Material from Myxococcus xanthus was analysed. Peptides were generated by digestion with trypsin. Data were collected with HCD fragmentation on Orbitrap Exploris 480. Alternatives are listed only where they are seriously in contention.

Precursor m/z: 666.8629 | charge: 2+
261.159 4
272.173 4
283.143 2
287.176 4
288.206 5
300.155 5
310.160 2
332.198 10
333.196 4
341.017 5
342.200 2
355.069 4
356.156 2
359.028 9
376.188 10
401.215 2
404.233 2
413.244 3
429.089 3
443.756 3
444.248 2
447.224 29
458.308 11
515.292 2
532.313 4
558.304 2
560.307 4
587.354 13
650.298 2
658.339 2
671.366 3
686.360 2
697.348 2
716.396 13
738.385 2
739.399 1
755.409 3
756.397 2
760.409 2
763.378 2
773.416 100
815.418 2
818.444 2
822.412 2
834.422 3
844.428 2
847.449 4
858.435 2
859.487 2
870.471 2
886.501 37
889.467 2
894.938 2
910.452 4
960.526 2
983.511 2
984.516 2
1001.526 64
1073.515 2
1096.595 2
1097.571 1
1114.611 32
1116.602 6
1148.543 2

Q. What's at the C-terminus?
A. Arginine (R).

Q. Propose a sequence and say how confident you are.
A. AFLDIGEEGLIR
Assignment confidence: almost certain, 99%

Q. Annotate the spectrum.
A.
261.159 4 int. FL
272.173 4 ?
283.143 2 ?
287.176 4 ?
288.206 5 y(2)
300.155 5 int. IGE
310.160 2 ?
332.198 10 b(3)
333.196 4 ?
341.017 5 ?
342.200 2 int. LDI
355.069 4 ?
356.156 2 ?
359.028 9 ?
376.188 10 int. FLD
401.215 2 ?
404.233 2 ?
413.244 3 ?
429.089 3 ?
443.756 3 y(8)(2+)
444.248 2 ?
447.224 29 b(4)
458.308 11 y(4)
515.292 2 ?
532.313 4 a(5)
558.304 2 ?
560.307 4 b(5)
587.354 13 y(5)
650.298 2 ?
658.339 2 ?
671.366 3 ?
686.360 2 ?
697.348 2 ?
716.396 13 y(6)
738.385 2 ?
739.399 1 ?
755.409 3 y(7)-H2O
756.397 2 y(7)-NH3
760.409 2 ?
763.378 2 ?
773.416 100 y(7)
815.418 2 ?
818.444 2 ?
822.412 2 ?
834.422 3 ?
844.428 2 ?
847.449 4 ?
858.435 2 ?
859.487 2 ?
870.471 2 ?
886.501 37 y(8)
889.467 2 ?
894.938 2 ?
910.452 4 ?
960.526 2 ?
983.511 2 y(9)-H2O
984.516 2 ?
1001.526 64 y(9)
1073.515 2 ?
1096.595 2 y(10)-H2O
1097.571 1 ?
1114.611 32 y(10)
1116.602 6 ?
1148.543 2 ?
Likely co-fragmented peptide: NFYFLEMNTR (2+, m/z 667.81): y(5) (650.298) | y(6) (763.378) | y(7) (910.452) | y(8) (1073.515)